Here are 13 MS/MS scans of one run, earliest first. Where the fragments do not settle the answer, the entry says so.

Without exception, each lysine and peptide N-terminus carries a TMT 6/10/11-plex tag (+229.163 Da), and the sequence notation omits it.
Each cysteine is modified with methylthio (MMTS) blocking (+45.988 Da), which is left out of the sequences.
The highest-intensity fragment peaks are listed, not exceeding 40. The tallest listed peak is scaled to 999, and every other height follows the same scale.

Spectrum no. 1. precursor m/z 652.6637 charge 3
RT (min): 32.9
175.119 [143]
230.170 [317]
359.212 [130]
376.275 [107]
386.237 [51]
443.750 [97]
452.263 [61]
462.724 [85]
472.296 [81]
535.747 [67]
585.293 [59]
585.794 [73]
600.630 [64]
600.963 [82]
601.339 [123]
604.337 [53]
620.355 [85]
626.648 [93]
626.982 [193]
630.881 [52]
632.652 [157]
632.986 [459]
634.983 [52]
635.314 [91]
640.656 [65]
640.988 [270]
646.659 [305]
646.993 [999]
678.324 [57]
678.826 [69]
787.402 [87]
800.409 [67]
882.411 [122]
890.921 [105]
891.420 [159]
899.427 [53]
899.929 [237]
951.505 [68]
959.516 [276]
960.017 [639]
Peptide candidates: none found

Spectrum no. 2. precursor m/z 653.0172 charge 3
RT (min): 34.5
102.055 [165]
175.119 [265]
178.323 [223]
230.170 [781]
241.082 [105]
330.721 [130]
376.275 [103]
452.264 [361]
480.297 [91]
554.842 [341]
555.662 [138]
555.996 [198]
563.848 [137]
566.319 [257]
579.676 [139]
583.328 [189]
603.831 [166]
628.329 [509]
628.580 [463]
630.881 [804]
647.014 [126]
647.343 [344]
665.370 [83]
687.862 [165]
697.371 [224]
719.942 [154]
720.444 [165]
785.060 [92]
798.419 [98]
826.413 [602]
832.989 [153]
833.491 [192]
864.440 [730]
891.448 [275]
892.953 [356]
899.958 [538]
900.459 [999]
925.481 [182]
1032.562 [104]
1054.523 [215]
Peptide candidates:
1) E[Dehydrated]LENEVENEQKR 45%
2) ELE[Dehydrated]NEVENEQKR 45%
Ions assigned (best match): 230.170 cleaved tag | 826.413 b5 | 452.264 y5^2 | 647.343 p-NH3^3 | 175.119 y1 | 566.319 y7^2 | 697.371 b4 | 1054.523 b7 | 583.328 b3 | 925.481 b6 | 102.055 Imm-E | 687.862 y9^2 | 330.721 y3^2 | 647.014 p-H2O^3 | 1032.562 y6 | 798.419 a5

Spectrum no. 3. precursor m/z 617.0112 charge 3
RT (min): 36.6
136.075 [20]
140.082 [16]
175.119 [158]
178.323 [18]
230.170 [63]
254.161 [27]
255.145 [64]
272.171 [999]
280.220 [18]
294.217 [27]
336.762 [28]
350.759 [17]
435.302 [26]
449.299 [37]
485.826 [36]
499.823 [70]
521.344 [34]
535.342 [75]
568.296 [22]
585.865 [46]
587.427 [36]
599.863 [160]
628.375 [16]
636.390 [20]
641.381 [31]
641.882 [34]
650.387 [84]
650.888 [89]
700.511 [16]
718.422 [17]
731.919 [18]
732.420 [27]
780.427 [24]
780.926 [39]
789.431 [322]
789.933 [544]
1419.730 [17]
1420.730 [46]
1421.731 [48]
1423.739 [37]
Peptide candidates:
1) KISQ[Ammonia-loss]TAQTYDPR 35%
2) KISQTAQ[Ammonia-loss]TYDPR 35%
Ions assigned (best match): 272.171 y2 | 789.933 b10^2 isotope | 789.431 b10^2 | 599.863 b7^2 | 175.119 y1 | 650.888 b8^2 isotope | 650.387 b8^2 | 255.145 y2-NH3 | 230.170 cleaved tag | 780.926 b10-NH3^2 | 587.427 b1 | 641.882 b8-H2O^2 isotope | 641.381 b8-H2O^2 | 294.217 b1^2 | 254.161 y2-H2O | 732.420 b9^2 isotope | 780.427 b10-H2O^2 | 136.075 Imm-Y | 731.919 b9^2 | 350.759 b2^2 | 700.511 b2

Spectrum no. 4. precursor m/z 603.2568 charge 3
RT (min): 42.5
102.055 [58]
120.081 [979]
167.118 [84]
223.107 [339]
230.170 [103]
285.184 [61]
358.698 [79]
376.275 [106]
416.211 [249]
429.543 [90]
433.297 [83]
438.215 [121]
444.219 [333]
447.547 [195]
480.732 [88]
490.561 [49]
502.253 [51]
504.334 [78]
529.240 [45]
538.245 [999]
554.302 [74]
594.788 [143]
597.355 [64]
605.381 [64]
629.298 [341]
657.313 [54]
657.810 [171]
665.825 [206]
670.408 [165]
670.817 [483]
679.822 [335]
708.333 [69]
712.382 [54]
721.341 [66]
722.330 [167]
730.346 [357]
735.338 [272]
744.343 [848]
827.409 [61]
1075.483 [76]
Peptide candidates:
1) ASRGDDEDIS[Phospho]TEFG 90%
2) ASRGDDEDIST[Phospho]EFG 5%
Ions assigned (best match): 538.245 b8^2 | 120.081 Imm-F | 744.343 b12-H3PO4^2 | 629.298 b10-H3PO4^2 | 223.107 y2 | 679.822 b11-H3PO4^2 | 416.211 b6^2 | 594.788 b9^2 | 230.170 cleaved tag | 480.732 b7^2 | 358.698 b5^2 | 1075.483 b8 | 102.055 Imm-E | 529.240 b8-H2O^2

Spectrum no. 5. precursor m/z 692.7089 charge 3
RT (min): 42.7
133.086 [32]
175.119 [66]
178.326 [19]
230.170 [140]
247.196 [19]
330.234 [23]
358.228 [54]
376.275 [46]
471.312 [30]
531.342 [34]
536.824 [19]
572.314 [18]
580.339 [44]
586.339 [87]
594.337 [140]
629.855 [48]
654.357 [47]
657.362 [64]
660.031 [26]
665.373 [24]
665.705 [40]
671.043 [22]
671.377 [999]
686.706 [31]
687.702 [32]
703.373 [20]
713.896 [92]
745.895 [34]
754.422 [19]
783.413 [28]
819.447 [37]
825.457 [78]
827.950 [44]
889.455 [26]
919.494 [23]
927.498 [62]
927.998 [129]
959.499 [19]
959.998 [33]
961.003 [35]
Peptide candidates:
1) QLDEKDAM[Oxidation]VS[Dehydrated]QLSR 45%
2) QLDEKDAM[Oxidation]VSQLS[Dehydrated]R 45%
Ions assigned (best match): 671.377 y6 | 594.337 b6^2 | 230.170 cleaved tag | 713.896 y11-CH4SO^2 | 586.339 b3 | 825.457 y8-CH4SO | 175.119 y1 | 358.228 b1 | 629.855 b7^2 | 654.357 y6-NH3 | 745.895 y11^2 | 686.706 p-H2O^3 | 471.312 b2 | 889.455 y8 | 330.234 a1 | 703.373 b8^2 | 754.422 y7-CH4SO | 536.824 b5^2 | 572.314 y5

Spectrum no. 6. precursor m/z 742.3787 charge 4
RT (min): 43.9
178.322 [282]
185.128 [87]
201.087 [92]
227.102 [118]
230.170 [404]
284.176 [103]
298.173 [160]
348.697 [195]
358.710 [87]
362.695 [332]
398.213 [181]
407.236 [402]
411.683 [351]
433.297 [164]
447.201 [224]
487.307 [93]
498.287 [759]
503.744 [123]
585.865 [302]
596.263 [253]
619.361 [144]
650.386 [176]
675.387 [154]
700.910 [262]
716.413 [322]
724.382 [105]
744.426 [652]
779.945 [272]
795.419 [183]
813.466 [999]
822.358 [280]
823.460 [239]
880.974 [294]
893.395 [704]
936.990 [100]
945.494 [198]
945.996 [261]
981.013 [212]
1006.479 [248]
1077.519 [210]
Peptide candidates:
1) GAGT[Phospho]PQ[Deamidated]ALAEDSASTEKPPGEGK 90%
Ions assigned: 813.466 y6 | 498.287 b4-H3PO4 | 893.395 b7 | 744.426 y10^2 | 230.170 cleaved tag | 407.236 y6^2 | 716.413 y5 | 585.865 y7^2 | 880.974 y13^2 | 822.358 b6 | 779.945 y11^2 | 700.910 y9^2 | 945.996 y14^2 isotope | 596.263 b4 | 1006.479 b8 | 823.460 y12^2 | 981.013 y15^2 | 1077.519 b9 | 945.494 y14^2 | 795.419 b7-H3PO4 | 650.386 y8^2 | 433.297 y2 | 675.387 int. STEK | 619.361 y4 | 227.102 int. PQ[Deamidated] | 724.382 b6-H3PO4 | 936.990 y14-NH3^2 | 487.307 int. EK | 201.087 int. Q[Deamidated]A | 358.710 y5^2 | 185.128 int. AL

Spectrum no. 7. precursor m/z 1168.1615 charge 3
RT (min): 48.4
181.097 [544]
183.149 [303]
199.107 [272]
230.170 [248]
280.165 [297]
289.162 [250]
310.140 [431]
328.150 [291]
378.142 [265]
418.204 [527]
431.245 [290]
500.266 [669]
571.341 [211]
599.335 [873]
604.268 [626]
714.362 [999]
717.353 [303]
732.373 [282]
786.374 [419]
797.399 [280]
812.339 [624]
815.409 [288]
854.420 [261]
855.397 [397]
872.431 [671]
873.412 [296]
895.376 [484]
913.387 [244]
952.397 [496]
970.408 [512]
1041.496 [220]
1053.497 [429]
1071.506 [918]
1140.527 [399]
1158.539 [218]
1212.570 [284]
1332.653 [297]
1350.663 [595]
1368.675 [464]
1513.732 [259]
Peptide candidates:
1) SNSVDT[Phospho]GPS[Phospho]SSLSTPTEPLSPTSS[Phospho]LGEERN 40%
2) SNSVDT[Phospho]GPSS[Phospho]SLSTPTEPLSPTSS[Phospho]LGEERN 40%
Ions assigned (best match): 714.362 b5-H2O | 1071.506 y10-H3PO4 | 599.335 b4-H2O | 872.431 b7-H3PO4 | 500.266 b3-H2O | 604.268 y5 | 181.097 int. TP-H2O | 418.204 y3 | 970.408 b7 | 952.397 b7-H2O | 895.376 b6-H2O | 1368.675 y13-H3PO4 | 310.140 int. PTE-H2O | 786.374 y7-H3PO4 | 717.353 y6 | 873.412 y8-H3PO4 | 328.150 int. PTE | 431.245 b2 | 815.409 b6-H3PO4 | 732.373 b5 | 199.107 int. TP | 289.162 y2 | 230.170 cleaved tag | 913.387 b6 | 1158.539 y11-H3PO4

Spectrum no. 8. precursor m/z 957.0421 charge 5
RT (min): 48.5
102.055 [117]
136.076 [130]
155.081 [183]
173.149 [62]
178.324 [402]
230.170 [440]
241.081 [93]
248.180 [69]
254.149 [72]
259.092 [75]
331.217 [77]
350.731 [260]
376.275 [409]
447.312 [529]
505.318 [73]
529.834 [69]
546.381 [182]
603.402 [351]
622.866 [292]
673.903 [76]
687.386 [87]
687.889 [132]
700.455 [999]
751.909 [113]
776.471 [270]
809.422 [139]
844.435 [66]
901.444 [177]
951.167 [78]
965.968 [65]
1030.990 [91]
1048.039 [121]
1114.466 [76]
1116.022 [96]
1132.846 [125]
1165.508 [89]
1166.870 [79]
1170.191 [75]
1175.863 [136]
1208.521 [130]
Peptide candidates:
1) TLQKEADEEDS[Phospho]DEETSYPERSEQEEELESEPGVAK via the M+1 peak 65%
2) TLQKEADEEDS[Phospho]DEETSYPERSEQ[Deamidated]EEELESEPGVAK 5%
3) TLQKEADEEDSDEETSYPERSEQEEELES[Phospho]EPGVAK via the M+1 peak 5%
Ions assigned (best match): 700.455 y5 | 447.312 y2 | 230.170 cleaved tag | 376.275 y1 | 603.402 y4 | 622.866 b7^2 | 350.731 y5^2 | 155.081 int. PG | 546.381 y3 | 901.444 b12-H3PO4^2 | 809.422 b10^2 | 687.889 b8^2 isotope | 136.076 Imm-Y | 102.055 Imm-E | 751.909 b9^2 | 241.081 int. EE-H2O | 687.386 b8^2 | 331.217 b1 | 259.092 int. EE | 254.149 int. PGV | 529.834 b5^2 | 965.968 b13-H3PO4^2

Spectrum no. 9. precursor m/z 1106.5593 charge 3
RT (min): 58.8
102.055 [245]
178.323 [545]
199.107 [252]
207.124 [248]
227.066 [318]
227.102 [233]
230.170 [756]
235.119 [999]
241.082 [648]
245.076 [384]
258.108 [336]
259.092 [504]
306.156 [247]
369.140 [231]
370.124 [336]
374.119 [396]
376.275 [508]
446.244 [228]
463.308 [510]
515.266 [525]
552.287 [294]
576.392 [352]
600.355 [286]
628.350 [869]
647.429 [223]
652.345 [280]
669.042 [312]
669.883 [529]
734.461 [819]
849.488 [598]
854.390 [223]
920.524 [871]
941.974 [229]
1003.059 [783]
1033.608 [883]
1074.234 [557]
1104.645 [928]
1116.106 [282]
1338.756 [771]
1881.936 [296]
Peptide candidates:
1) SQ[Deamidated]S[Phospho]LPHSATVTLSGTSDPHALADSALSK 90%
Ions assigned: 235.119 int. PH | 1104.645 y9 | 1033.608 y8 | 920.524 y7 | 628.350 b4-H3PO4 | 734.461 y5 | 1338.756 y11 | 230.170 cleaved tag | 849.488 y6 | 669.883 y11^2 | 515.266 b3-H3PO4 | 463.308 y2 | 376.275 y1 | 576.392 y3 | 1881.936 b17-H3PO4 | 207.124 int. PH-CO | 306.156 int. PHA | 446.244 b2 | 647.429 y4

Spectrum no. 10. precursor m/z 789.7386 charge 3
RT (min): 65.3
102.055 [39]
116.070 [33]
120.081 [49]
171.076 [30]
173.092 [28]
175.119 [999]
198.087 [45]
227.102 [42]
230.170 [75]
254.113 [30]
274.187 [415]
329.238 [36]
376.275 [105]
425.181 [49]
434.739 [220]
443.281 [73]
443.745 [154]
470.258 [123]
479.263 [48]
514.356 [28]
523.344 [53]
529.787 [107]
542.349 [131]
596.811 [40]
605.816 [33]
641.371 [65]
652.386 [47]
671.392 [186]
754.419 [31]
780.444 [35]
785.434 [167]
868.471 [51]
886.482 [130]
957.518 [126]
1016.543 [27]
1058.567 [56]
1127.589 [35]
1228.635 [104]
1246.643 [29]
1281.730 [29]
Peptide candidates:
1) VNVENTATSTILNINECVR via the M+2 peak 80%
2) VNVENTATSTILN[Deamidated]INECVR via the M+1 peak 10%
3) VNVENTATSTILNIN[Deamidated]ECVR via the M+1 peak 10%
Ions assigned (best match): 175.119 y1 | 274.187 y2 | 671.392 b4 | 785.434 b5 | 542.349 b3 | 886.482 b6 | 957.518 b7 | 1228.635 b10-H2O | 230.170 cleaved tag | 443.281 b2 | 1058.567 b8 | 868.471 b6-H2O | 102.055 Imm-E | 329.238 b1 | 1127.589 b9-H2O | 1246.643 b10 | 514.356 a3 | 173.092 int. TA

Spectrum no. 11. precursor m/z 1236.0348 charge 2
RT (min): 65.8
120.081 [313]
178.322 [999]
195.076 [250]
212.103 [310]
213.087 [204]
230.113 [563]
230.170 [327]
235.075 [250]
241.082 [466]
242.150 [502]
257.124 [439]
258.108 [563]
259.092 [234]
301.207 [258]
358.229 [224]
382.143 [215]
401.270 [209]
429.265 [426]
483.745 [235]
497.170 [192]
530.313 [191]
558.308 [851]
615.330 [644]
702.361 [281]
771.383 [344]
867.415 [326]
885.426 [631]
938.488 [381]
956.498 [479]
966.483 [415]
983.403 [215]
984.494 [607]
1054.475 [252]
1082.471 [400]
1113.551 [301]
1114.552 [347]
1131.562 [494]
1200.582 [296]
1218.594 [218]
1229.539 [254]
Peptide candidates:
1) AGAEGSS[Phospho]NVFSM[Oxidation]FDQTQIQE 90%
Ions assigned: 558.308 b4 | 615.330 b5 | 885.426 b8-H3PO4 | 984.494 b9-H3PO4 | 258.108 y2-H2O | 230.113 int. QT | 242.150 int. QI | 1131.562 b10-H3PO4 | 429.265 b3 | 1082.471 b9 | 771.383 b7-H3PO4 | 230.170 cleaved tag | 120.081 Imm-F | 212.103 int. QT-H2O | 702.361 b6 | 301.207 b1 | 1229.539 b10 | 1054.475 a9 | 235.075 int. SM[Oxidation] | 259.092 y2-NH3 | 358.229 b2 | 1218.594 b11-H3PO4 | 983.403 b8 | 382.143 int. FSM[Oxidation] | 401.270 a3 | 497.170 int. SM[Oxidation]FD | 530.313 a4

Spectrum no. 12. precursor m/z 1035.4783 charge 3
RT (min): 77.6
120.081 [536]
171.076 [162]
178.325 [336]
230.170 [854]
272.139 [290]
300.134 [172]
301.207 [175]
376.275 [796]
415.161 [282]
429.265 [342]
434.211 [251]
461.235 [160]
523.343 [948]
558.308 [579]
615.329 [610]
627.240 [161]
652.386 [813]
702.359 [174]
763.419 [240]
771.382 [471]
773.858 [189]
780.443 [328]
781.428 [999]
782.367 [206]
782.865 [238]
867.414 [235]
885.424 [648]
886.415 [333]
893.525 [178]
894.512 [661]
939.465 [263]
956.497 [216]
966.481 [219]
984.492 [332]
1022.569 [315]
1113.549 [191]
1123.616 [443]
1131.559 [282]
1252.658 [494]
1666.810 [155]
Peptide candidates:
1) AGAEGSS[Phospho]NVFSM[Oxidation]FDQTQIQEFKE 95%
Ions assigned: 781.428 y4 | 230.170 cleaved tag | 652.386 y3 | 885.424 b8-H3PO4 | 615.329 b5 | 558.308 b4 | 120.081 Imm-F | 771.382 b7-H3PO4 | 429.265 b3 | 886.415 y12-NH3^2 | 984.492 b9-H3PO4 | 1022.569 y6 | 1131.559 b10-H3PO4 | 763.419 y4-H2O | 301.207 b1 | 702.359 b6

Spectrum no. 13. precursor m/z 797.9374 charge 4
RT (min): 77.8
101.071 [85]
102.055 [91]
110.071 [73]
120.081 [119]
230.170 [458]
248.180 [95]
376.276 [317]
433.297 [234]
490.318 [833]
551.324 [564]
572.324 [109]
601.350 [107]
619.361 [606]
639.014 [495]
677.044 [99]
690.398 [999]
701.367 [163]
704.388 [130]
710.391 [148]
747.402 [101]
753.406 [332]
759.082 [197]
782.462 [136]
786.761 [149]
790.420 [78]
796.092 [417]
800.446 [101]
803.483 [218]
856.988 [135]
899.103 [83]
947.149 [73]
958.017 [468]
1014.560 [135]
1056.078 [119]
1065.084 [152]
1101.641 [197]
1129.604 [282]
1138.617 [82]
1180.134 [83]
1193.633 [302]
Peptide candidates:
1) RENKN[Deamidated]LQQEISDLTEQIAEGGK 75%
2) REN[Deamidated]KNLQQEISDLTEQIAEGGK 20%
Ions assigned (best match): 690.398 y5 | 490.318 y3 | 619.361 y4 | 551.324 b5^2 | 639.014 b12^3 | 958.017 b12^2 | 230.170 cleaved tag | 796.092 b16^3 | 753.406 b15^3 | 376.276 y1 | 1193.633 b16^2 | 1129.604 b15^2 | 433.297 y2 | 803.483 y6 | 1101.641 b5 | 1065.084 b14^2 | 710.391 b14^3 | 856.988 b10^2 | 1014.560 b13^2 | 1056.078 b14-H2O^2 | 601.350 y4-H2O | 800.446 b9^2 | 102.055 Imm-E | 101.071 Imm-Q

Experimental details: The analysed material came from Mus musculus. The sample: strain: C57BL/6J; material: quadriceps muscle; extract: TiO2 phosphopeptide enrichment (acetyl-lysine flow-through); sex: female; mixed groups: young, aged, aged + Corylin, pooled reference. Protein digestion was performed with trypsin. Measured on Orbitrap Fusion Lumos.